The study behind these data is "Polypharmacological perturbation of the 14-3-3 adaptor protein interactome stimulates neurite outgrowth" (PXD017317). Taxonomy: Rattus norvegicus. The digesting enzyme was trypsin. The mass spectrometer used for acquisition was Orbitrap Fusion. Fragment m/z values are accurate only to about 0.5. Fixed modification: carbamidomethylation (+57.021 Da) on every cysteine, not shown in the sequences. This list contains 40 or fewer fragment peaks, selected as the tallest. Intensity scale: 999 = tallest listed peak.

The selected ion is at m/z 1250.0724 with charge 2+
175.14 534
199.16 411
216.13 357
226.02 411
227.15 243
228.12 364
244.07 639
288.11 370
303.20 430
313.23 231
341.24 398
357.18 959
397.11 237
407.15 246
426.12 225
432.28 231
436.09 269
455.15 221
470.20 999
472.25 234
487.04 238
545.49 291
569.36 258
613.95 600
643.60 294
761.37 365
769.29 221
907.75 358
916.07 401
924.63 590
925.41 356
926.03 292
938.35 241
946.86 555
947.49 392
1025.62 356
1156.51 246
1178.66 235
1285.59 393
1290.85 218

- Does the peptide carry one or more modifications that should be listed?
  No modification to report.

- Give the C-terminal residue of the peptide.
  R (arginine).

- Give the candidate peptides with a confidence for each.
  ILNEIDAGVCEEMTYSEIEQR
Confidence in the match: 0.99

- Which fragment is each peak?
  175.14 is y1, 303.20 is y2, 432.28 is y3, 545.49 is y4, 761.37 is y6, 924.63 is y7, 1025.62 is y8, 1156.51 is y9, 1285.59 is y10, 643.60 is y10^2+, 341.24 is b3, 470.20 is b4, 769.29 is b7, 199.16 is a2, 313.23 is a3

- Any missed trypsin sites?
  No site was missed.

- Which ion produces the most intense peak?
  m/z 470.20 is labelled b4, which refers to the first 4 residues (ILNE), charge 1+.

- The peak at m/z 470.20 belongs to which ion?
  The ion at m/z 470.20 is b4, corresponding to the first 4 residues (ILNE), charge 1+.

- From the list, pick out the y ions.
  y1, y2, y3, y4, y6, y7, y8, y9 and y10.